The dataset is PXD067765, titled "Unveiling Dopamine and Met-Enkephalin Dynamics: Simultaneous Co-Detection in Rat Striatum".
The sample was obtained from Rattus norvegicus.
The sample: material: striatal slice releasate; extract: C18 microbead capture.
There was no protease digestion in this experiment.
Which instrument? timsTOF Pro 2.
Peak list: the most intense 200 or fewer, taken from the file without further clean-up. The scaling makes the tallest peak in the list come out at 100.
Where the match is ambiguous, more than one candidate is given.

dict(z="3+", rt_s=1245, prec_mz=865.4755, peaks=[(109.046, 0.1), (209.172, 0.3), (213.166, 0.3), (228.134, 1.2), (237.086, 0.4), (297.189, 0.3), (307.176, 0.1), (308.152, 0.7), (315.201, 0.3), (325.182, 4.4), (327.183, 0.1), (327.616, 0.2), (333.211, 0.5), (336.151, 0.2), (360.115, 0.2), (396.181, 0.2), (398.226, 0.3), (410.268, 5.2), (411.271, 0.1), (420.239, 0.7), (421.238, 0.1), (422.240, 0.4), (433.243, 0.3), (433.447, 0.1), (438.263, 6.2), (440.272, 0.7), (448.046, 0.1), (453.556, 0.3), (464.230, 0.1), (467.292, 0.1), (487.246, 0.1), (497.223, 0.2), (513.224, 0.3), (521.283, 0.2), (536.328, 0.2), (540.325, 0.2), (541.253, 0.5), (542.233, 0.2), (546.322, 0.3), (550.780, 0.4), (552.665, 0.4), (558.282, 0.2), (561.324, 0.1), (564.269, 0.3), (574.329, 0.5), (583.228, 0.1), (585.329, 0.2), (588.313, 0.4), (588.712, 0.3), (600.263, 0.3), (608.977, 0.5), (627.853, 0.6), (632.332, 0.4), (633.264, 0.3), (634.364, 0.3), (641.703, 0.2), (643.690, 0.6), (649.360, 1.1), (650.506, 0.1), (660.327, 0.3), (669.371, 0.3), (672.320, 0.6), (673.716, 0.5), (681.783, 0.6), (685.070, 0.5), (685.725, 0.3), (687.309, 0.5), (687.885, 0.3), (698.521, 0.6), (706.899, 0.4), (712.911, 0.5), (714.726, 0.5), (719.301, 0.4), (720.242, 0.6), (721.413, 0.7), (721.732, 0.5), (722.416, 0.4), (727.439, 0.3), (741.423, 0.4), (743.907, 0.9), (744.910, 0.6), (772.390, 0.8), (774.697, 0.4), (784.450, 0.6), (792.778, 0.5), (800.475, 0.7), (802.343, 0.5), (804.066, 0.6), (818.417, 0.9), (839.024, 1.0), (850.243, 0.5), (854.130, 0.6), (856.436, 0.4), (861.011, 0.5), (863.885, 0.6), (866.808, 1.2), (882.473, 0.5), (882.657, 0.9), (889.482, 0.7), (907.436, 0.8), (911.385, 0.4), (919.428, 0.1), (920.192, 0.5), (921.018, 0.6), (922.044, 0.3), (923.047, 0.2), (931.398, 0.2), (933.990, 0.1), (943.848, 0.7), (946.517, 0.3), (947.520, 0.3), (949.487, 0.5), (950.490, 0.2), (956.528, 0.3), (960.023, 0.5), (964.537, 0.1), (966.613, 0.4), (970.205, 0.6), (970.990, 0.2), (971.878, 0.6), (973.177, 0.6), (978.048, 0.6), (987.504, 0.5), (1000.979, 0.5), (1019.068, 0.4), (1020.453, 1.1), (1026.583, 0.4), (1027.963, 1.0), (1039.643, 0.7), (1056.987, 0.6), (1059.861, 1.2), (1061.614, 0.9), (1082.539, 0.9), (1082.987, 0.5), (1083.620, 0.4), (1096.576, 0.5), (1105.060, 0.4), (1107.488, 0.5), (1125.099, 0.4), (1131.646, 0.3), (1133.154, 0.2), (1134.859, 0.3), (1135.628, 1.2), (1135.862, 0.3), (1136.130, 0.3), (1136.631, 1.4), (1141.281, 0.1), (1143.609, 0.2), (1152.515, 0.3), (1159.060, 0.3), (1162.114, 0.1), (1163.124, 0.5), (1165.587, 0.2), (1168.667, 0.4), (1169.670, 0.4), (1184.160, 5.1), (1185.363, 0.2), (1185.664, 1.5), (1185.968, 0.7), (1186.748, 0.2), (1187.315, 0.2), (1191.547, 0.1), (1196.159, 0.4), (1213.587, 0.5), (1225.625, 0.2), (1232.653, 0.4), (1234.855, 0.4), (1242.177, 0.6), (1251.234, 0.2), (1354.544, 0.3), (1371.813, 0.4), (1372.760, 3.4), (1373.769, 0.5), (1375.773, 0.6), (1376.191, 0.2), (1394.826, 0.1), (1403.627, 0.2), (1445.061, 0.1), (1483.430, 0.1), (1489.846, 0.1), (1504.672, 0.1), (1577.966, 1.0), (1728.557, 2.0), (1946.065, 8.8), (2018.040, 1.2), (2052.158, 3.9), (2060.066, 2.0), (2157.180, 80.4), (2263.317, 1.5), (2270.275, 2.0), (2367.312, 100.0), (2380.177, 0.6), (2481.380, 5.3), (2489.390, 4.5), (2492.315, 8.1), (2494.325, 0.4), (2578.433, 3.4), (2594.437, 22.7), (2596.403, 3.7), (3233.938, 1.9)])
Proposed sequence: LNPLPNPSYLLPPRILSSTTSKVS (90%)
PTMs: none
Precursor error: -16.7 ppm
Explained intensity: 74%
Interpreted peaks:
  333.211 y3 +KVS
  420.239 y4 +S
  521.283 y5 +T
  1372.760 y13
  1946.065 y18
  2060.066 y19 +N
  2157.180 y20 +P
  2270.275 y21 +L
  1135.628 y21^2
  2367.312 y22 +P
  1184.160 y22^2
  2481.380 y23 +N
  228.134 b2 +LN
  325.182 b3 +P
  438.263 b4 +L
  649.360 b6 +PN
  1131.646 b21^2
  2489.390 b23 +KV
  315.201 y3-H2O
  964.537 y18-H2O^2
  1232.653 y23-NH3^2
  307.176 b3-H2O
  308.152 b3-NH3
  632.332 b6-NH3
  978.048 b18-H2O^2
  297.189 a3
  410.268 a4
  2594.437 precursor
  396.181 internal PNPS
  422.240 internal NPLP
  672.320 internal PNPSYL
  411.271 a4 iso1
  421.238 y4 iso1
  1136.130 y21^2 iso1
  1373.769 y13 iso1